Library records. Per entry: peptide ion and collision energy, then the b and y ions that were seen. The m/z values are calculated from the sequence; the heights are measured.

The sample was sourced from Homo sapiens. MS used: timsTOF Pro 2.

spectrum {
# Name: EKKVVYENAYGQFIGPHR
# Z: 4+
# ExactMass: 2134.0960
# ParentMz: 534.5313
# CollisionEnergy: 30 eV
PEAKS
m/z=312.178 abundance=141 assignment=y2
m/z=409.231 abundance=123 assignment=y3
m/z=466.252 abundance=999 assignment=y4
m/z=485.308 abundance=73 assignment=b4
m/z=531.285 abundance=58 assignment=b9 2+
m/z=573.296 abundance=73 assignment=y10 2+
m/z=579.336 abundance=212 assignment=y5
m/z=584.377 abundance=230 assignment=b5
m/z=612.817 abundance=125 assignment=b10 2+
m/z=641.327 abundance=118 assignment=b11 2+
m/z=726.405 abundance=146 assignment=y6
m/z=747.440 abundance=65 assignment=b6
m/z=854.463 abundance=68 assignment=y7
m/z=876.483 abundance=29 assignment=b7
m/z=911.485 abundance=180 assignment=y8
m/z=912.470 abundance=31 assignment=b16 2+
m/z=1061.563 abundance=118 assignment=b9
}

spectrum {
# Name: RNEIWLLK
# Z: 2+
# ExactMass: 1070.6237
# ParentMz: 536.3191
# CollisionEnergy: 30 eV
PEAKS
m/z=260.197 abundance=170 assignment=y2
m/z=400.194 abundance=81 assignment=b3
m/z=513.278 abundance=422 assignment=b4
m/z=559.360 abundance=89 assignment=y4
m/z=699.357 abundance=999 assignment=b5
m/z=812.441 abundance=562 assignment=b6
m/z=925.525 abundance=340 assignment=b7
}

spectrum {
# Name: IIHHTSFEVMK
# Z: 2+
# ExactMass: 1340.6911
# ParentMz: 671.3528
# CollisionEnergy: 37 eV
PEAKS
m/z=278.153 abundance=123 assignment=y2
m/z=364.234 abundance=629 assignment=b3
m/z=377.222 abundance=407 assignment=y3
m/z=501.293 abundance=506 assignment=b4
m/z=602.341 abundance=345 assignment=b5
m/z=653.333 abundance=493 assignment=y5
m/z=689.373 abundance=271 assignment=b6
m/z=740.365 abundance=999 assignment=y6
m/z=841.412 abundance=271 assignment=y7
m/z=965.484 abundance=123 assignment=b8
m/z=978.471 abundance=728 assignment=y8
m/z=1115.530 abundance=148 assignment=y9
}

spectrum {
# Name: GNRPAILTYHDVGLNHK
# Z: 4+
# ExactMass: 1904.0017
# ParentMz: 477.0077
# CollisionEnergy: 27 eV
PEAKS
m/z=284.172 abundance=199 assignment=y2
m/z=305.177 abundance=55 assignment=b6 2+
m/z=328.173 abundance=306 assignment=b3
m/z=391.711 abundance=78 assignment=y7 2+
m/z=398.215 abundance=28 assignment=y3
m/z=425.226 abundance=52 assignment=b4
m/z=460.241 abundance=237 assignment=y8 2+
m/z=496.263 abundance=999 assignment=b5
m/z=511.299 abundance=112 assignment=y4
m/z=541.773 abundance=145 assignment=y9 2+
m/z=568.320 abundance=128 assignment=y5
m/z=592.296 abundance=218 assignment=y10 2+
m/z=609.347 abundance=494 assignment=b6
m/z=648.838 abundance=97 assignment=y11 2+
m/z=667.389 abundance=50 assignment=y6
m/z=722.431 abundance=55 assignment=b7
m/z=782.416 abundance=351 assignment=y7
m/z=919.474 abundance=169 assignment=y8
m/z=986.542 abundance=109 assignment=b9
m/z=1082.538 abundance=81 assignment=y9
m/z=1183.585 abundance=121 assignment=y10
}

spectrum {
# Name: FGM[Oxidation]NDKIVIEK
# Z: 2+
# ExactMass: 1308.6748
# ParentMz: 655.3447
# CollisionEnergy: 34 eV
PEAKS
m/z=276.155 abundance=426 assignment=y2
m/z=352.133 abundance=180 assignment=b3
m/z=389.239 abundance=573 assignment=y3
m/z=488.308 abundance=524 assignment=y4
m/z=581.202 abundance=180 assignment=b5
m/z=729.487 abundance=999 assignment=y6
m/z=921.450 abundance=737 assignment=b8
m/z=958.557 abundance=377 assignment=y8
m/z=1034.534 abundance=917 assignment=b9
}

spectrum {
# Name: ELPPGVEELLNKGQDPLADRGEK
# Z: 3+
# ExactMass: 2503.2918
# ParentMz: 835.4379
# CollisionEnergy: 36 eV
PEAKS
m/z=443.243 abundance=359 assignment=y8 2+
m/z=489.278 abundance=999 assignment=y4
m/z=494.261 abundance=410 assignment=b5
m/z=593.297 abundance=525 assignment=y11 2+
m/z=593.329 abundance=269 assignment=b6
m/z=722.372 abundance=577 assignment=b7
m/z=770.908 abundance=333 assignment=y14 2+
m/z=885.479 abundance=909 assignment=y8
m/z=891.971 abundance=307 assignment=y16 2+
m/z=956.492 abundance=487 assignment=y17 2+
m/z=1000.506 abundance=410 assignment=y9
m/z=1006.026 abundance=512 assignment=y18 2+
m/z=1034.537 abundance=704 assignment=y19 2+
m/z=1083.063 abundance=615 assignment=y20 2+
m/z=1128.564 abundance=128 assignment=y10
m/z=1131.590 abundance=397 assignment=y21 2+
m/z=1179.600 abundance=269 assignment=b22 2+
m/z=1185.586 abundance=807 assignment=y11
}

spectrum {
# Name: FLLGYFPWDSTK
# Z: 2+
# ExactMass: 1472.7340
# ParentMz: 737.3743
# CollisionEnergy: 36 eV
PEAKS
m/z=261.160 abundance=999 assignment=b2
m/z=374.244 abundance=381 assignment=b3
m/z=431.265 abundance=721 assignment=b4
m/z=450.219 abundance=268 assignment=y4
m/z=594.329 abundance=103 assignment=b5
m/z=636.299 abundance=103 assignment=y5
m/z=733.352 abundance=947 assignment=y6
m/z=880.420 abundance=669 assignment=y7
m/z=1024.529 abundance=103 assignment=b8
m/z=1043.483 abundance=103 assignment=y8
m/z=1100.505 abundance=618 assignment=y9
m/z=1213.589 abundance=237 assignment=y10
}

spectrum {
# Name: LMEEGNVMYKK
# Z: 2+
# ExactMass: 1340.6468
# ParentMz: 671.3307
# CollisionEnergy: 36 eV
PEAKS
m/z=275.208 abundance=441 assignment=y2
m/z=438.271 abundance=774 assignment=y3
m/z=569.312 abundance=999 assignment=y4
m/z=668.380 abundance=323 assignment=y5
m/z=839.444 abundance=304 assignment=y7
m/z=968.487 abundance=500 assignment=y8
m/z=1097.530 abundance=901 assignment=y9
m/z=1228.570 abundance=98 assignment=y10
}

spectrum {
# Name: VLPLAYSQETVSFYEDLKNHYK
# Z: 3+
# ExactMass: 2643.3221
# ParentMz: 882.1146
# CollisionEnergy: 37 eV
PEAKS
m/z=447.235 abundance=449 assignment=y3
m/z=494.334 abundance=767 assignment=b5
m/z=605.299 abundance=463 assignment=y9 2+
m/z=722.349 abundance=782 assignment=y11 2+
m/z=744.429 abundance=753 assignment=b7
m/z=994.473 abundance=348 assignment=y16 2+
m/z=1001.530 abundance=362 assignment=b9
m/z=1076.005 abundance=695 assignment=y17 2+
m/z=1111.524 abundance=999 assignment=y18 2+
m/z=1216.592 abundance=145 assignment=y20 2+
m/z=1443.690 abundance=391 assignment=y11
}

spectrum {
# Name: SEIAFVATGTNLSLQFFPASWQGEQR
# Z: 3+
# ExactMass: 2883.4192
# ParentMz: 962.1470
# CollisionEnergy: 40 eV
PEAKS
m/z=330.166 abundance=999 assignment=b3
m/z=489.242 abundance=388 assignment=y4
m/z=529.754 abundance=403 assignment=y9 2+
m/z=548.271 abundance=477 assignment=b5
m/z=617.300 abundance=358 assignment=y5
m/z=647.340 abundance=149 assignment=b6
m/z=718.377 abundance=641 assignment=b7
m/z=819.425 abundance=641 assignment=b8
m/z=890.411 abundance=164 assignment=y7
m/z=1058.501 abundance=895 assignment=y9
}

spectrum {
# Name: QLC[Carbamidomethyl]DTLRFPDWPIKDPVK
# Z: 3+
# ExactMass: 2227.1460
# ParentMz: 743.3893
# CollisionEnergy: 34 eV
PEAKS
m/z=293.682 abundance=354 assignment=y5 2+
m/z=343.234 abundance=911 assignment=y3
m/z=398.750 abundance=999 assignment=y7 2+
m/z=699.440 abundance=291 assignment=y6
m/z=982.572 abundance=607 assignment=y8
m/z=994.009 abundance=734 assignment=y16 2+
m/z=1097.599 abundance=291 assignment=y9
}